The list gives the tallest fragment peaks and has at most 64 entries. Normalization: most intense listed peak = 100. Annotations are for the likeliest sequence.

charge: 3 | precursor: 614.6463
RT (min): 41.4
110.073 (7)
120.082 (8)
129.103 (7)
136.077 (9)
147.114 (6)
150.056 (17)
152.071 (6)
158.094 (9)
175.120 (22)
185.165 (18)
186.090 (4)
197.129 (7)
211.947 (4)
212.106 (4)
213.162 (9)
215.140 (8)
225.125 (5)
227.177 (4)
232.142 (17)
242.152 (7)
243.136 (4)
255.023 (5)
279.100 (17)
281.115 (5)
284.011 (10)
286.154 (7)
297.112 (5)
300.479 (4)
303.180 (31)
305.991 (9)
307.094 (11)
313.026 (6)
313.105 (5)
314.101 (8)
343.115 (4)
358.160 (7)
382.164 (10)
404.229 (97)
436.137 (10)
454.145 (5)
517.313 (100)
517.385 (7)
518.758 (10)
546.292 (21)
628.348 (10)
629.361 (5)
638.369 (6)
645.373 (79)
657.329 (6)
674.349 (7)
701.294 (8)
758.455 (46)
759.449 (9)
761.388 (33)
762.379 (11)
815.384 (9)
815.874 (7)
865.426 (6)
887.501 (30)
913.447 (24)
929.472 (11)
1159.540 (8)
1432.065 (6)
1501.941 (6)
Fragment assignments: {"175.12": "y1", "232.14": "y2", "303.18": "y3", "404.23": "y4", "517.31": "y5", "645.37": "y6", "758.46": "y7", "887.50": "y8", "158.09": "y1-17", "286.15": "y3-17", "628.35": "y6-17", "761.39": "b12-18^2+", "129.10": "a1", "197.13": "int. IT-18", "215.14": "int. IT", "225.13": "int. EL-18", "242.15": "int. LQ", "243.14": "int. EL", "136.08": "immonium Y"}
Match: (+43.01)-LYQSKYEELQITAGR
Conf.: highly likely
Other possibilities: IVYGHLDDPASQEIER - less likely
Different peptides fit this precursor.
PTMs: carbamylation on the N-terminus
Elemental formula: C81H128N22O27
Precursor mass error: -8.1 ppm
Protein: Keratin, type II cytoskeletal 1 (KRT1, P04264)
Location: 372-386
Protein's organism: Homo sapiens
Precursor neutral mass: 1840.917 Da
Residues the ladder does not order: L1-E7

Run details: The material is from Homo sapiens. Tandem mass spectra were obtained by HCD.